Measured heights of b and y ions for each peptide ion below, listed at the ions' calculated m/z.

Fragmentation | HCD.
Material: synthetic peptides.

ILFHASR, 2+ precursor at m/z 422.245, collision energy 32
-----
175.119|12 "y1"
227.175|18 "b2"
235.627|65 "y4^2"
262.151|7 "y2"
309.161|30 "y5^2"
333.188|41 "y3"
365.703|16 "y6^2"
470.247|56 "y4"
617.315|100 "y5"
730.399|27 "y6"
-----

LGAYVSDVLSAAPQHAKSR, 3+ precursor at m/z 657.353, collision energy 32
-----
171.113|52 "b2"
175.119|31 "y1"
242.150|100 "b3"
262.151|7 "y2"
390.246|5 "y3"
405.213|18 "b4"
412.230|20 "y7^2"
447.749|11 "y8^2"
461.283|9 "y4"
483.267|8 "y9^2"
526.783|23 "y10^2"
583.325|31 "y11^2"
598.342|7 "y5"
632.860|22 "y12^2"
690.373|28 "y13^2"
706.341|7 "b7"
733.889|93 "y14^2"
783.423|53 "y15^2"
805.409|8 "b8"
823.453|70 "y7"
864.955|32 "y16^2"
894.490|28 "y8"
928.984|31 "y18^2"
965.528|19 "y9"
1005.525|11 "b10"
1052.560|40 "y10"
1165.644|17 "y11"
-----

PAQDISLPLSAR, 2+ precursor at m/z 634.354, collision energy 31
-----
169.097|21 "b2"
175.119|4 "y1"
246.156|2 "y2"
297.156|26 "b3"
333.188|4 "y3"
412.183|52 "b4"
446.272|2 "y4"
525.267|12 "b5"
543.325|71 "y5"
550.309|3 "y10^2"
612.299|5 "b6"
656.409|22 "y6"
725.383|3 "b7"
743.441|100 "y7"
822.436|1 "b8"
856.525|40 "y8"
971.552|56 "y9"
1099.611|32 "y10"
1170.648|25 "y11"
-----

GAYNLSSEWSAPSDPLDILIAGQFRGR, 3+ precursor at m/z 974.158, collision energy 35
-----
175.119|13 "y1"
232.140|3 "y2"
292.129|5 "b3"
406.172|4 "b4"
519.256|4 "b5"
565.843|12 "y10^2"
623.357|3 "y11^2"
728.425|100 "y13^2"
791.427|4 "y7"
877.981|21 "y16^2"
913.500|10 "y17^2"
957.016|18 "y18^2"
1050.055|14 "y19^2"
1114.577|5 "y20^2"
1130.679|9 "y10"
1158.093|9 "y21^2"
1201.609|15 "y22^2"
1455.843|5 "y13"
-----

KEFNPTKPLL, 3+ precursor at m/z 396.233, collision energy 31
-----
132.102|100 "y1"
245.186|16 "y2"
258.145|14 "b2"
334.721|38 "y6^2"
342.239|74 "y3"
405.213|48 "b3"
470.334|40 "y4"
519.256|18 "b4"
571.381|25 "y5"
668.434|20 "y6"
-----

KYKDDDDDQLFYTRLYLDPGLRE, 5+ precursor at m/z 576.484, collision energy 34
-----
148.060|11 "y1"
286.164|83 "y5^2"
292.166|5 "b2"
304.162|3 "y2"
343.677|3 "y6^2"
383.174|2 "b6^2"
400.219|1 "y7^2"
417.246|9 "y3"
420.261|2 "b3"
440.688|3 "b7^2"
474.267|43 "y4"
498.201|12 "b8^2"
535.287|2 "b4"
538.293|1 "y9^2"
562.231|23 "b9^2"
571.320|100 "y5"
601.944|9 "b14^3"
618.773|11 "b10^2"
639.639|1 "b15^3"
650.314|1 "b5"
666.867|5 "y11^2"
686.347|3 "y6"
692.307|2 "b11^2"
748.399|15 "y12^2"
765.341|2 "b6"
821.933|6 "y13^2"
880.368|2 "b7"
902.413|3 "b14^2"
958.955|5 "b15^2"
995.395|4 "b8"
1040.487|2 "b16^2"
1075.578|1 "y9"
1123.454|3 "b9"
-----

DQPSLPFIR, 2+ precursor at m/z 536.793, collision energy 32
-----
175.119|6 "y1"
244.093|24 "b2"
266.666|2 "y4^2"
288.203|1 "y2"
323.208|1 "y5^2"
341.146|1 "b3"
415.250|29 "y7^2"
435.271|3 "y3"
479.279|1 "y8^2"
532.324|47 "y4"
645.408|11 "y5"
732.440|20 "y6"
829.493|100 "y7"
957.552|1 "y8"
-----